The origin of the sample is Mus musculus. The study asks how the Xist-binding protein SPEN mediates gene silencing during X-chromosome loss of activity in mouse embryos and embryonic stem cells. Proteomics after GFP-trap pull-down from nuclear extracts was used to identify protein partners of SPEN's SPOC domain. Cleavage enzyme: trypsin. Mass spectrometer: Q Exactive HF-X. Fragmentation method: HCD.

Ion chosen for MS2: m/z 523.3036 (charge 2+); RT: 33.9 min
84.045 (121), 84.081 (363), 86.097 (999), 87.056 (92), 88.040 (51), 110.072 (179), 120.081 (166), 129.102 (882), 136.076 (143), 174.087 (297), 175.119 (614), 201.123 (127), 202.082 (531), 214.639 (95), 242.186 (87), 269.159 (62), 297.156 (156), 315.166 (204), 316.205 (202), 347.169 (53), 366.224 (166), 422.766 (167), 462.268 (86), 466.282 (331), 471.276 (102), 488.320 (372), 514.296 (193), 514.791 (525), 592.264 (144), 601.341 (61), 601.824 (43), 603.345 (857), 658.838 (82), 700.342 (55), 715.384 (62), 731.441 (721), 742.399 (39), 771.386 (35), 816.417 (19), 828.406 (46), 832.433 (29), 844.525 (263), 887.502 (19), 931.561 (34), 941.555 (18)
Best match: NSLKDSLLR - 0.99
Modifications: none
Intensity explained: 72%
Backbone bonds with an ion: 6 of 8
Source protein: Sentrin-specific protease 1 (Senp1, P59110)
Location: 228-236
Precursor neutral mass: 1044.593 Da
What each peak is: 86.097: Imm-L/I, 603.345: y5, 731.441: y6, 175.119: y1, 202.082: b2, 514.791: precursor-NH3^2, 488.320: y4, 84.081: Imm-K-NH3, 466.282: y8^2, 174.087: a2, 844.525: y7, 315.166: b3, 514.296: precursor-H2O^2, 422.766: y7^2, 366.224: y6^2, 297.156: b3-H2O, 201.123: int(SL), 87.056: a1, 242.186: int(LK), 88.040: Imm-D, 931.561: y8